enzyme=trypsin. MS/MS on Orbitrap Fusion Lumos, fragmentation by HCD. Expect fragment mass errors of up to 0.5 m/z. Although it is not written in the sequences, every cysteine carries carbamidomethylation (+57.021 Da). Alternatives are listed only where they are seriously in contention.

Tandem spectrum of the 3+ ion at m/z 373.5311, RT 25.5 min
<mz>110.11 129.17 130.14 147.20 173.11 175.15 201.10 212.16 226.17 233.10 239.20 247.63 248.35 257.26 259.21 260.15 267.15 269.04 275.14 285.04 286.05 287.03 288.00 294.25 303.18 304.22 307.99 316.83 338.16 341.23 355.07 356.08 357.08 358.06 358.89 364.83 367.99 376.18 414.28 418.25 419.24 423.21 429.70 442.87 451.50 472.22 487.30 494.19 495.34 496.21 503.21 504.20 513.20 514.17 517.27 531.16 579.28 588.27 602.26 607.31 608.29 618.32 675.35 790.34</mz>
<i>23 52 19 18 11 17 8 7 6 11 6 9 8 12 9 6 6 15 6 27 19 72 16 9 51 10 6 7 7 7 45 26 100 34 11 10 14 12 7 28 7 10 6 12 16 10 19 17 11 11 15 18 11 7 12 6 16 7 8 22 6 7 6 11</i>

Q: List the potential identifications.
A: KAEDSAVDKR
Estimated confidence: very strong

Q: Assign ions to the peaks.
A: y2 = 303.18 | y3 = 418.25 | y1 = 175.15 | y4 = 517.27 | b5-H2O²⁺ = 257.26 | y7 = 790.34 | y4²⁺ = 259.21 | b6 = 602.26 | y5 = 588.27 | y6²⁺ = 338.16 | y3 iso1 = 419.24 | b5 = 531.16 | y6 = 675.35

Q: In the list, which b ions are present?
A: b5 and b6.

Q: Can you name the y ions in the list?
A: y1, y2, y3, y4, y5, y6 and y7.

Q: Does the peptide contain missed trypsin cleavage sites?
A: The count is 2, after K1 and K9.